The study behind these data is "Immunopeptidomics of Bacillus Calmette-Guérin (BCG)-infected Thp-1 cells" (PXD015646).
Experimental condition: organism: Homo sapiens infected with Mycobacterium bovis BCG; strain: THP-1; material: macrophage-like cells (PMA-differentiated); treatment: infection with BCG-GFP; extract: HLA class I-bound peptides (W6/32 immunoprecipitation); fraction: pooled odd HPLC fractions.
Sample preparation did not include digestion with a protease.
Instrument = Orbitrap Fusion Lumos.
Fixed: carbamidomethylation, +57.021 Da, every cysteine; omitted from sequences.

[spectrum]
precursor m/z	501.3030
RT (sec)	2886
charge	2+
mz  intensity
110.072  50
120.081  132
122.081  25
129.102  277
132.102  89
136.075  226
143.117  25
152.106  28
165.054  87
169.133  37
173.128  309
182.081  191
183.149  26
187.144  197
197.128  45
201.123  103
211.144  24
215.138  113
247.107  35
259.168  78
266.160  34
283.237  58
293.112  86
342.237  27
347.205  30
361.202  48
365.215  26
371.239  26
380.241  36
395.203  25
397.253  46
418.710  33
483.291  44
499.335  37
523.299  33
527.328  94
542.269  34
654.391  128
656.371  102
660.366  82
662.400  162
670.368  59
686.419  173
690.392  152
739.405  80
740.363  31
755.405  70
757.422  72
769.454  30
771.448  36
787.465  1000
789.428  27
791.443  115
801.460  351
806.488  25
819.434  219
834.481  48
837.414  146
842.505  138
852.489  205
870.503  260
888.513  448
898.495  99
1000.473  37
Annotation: 787.465 [y7], 888.513 [y8], 870.503 [b8], 852.489 [b8-H2O], 187.144 [a2], 686.419 [y6], 842.505 [a8], 215.138 [b2], 132.102 [y1], 660.366 [b6], 739.405 [b7-H2O], 757.422 [b7], 197.128 [b2-H2O], 769.454 [y7-H2O], 342.237 [y3]
Match: LTTSRTPLL
Chance of being right: 99%
Mods: none
Formula: C44H80N12O14
Theoretical neutral mass: 1000.5917 Da
Mass error: -0.2 ppm
Bond coverage: 6 of 8